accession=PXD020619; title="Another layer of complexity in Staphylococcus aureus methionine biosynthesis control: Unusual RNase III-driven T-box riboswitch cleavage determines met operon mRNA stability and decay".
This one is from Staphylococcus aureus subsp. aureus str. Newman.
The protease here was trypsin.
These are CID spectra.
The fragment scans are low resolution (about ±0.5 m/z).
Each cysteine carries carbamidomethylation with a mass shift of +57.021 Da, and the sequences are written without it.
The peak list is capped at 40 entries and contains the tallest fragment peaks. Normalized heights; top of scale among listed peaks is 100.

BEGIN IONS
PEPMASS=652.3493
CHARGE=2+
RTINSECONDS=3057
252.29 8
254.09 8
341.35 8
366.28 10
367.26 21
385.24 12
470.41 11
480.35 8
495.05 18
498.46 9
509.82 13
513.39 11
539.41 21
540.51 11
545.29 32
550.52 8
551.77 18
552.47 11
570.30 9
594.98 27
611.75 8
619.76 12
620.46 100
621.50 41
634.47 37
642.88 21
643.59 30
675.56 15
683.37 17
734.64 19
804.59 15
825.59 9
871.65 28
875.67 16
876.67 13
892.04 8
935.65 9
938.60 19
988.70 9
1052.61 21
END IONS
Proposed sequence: DVAM[Oxidation]HIAAINPK[Label:13C(6)15N(2)] (0.99)
Modified residues: oxidation on M4 and a heavy SILAC label on K12
Formula: C50[13C]6H94N14[15N]2O17S
Bond coverage: 10 of 11
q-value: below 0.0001
Species: Staphylococcus aureus
Precursor neutral mass: 1302.684 Da
Order taken from the database: P11-K12
Assignments:
621.50 y6
545.29 y10++
643.59 p-H2O++
871.65 y8
594.98 y11++
1052.61 b10
734.64 y7
938.60 b9
683.37 b6
509.82 y9++
366.28 y3
570.30 b5
825.59 b8
550.52 y5
252.29 y2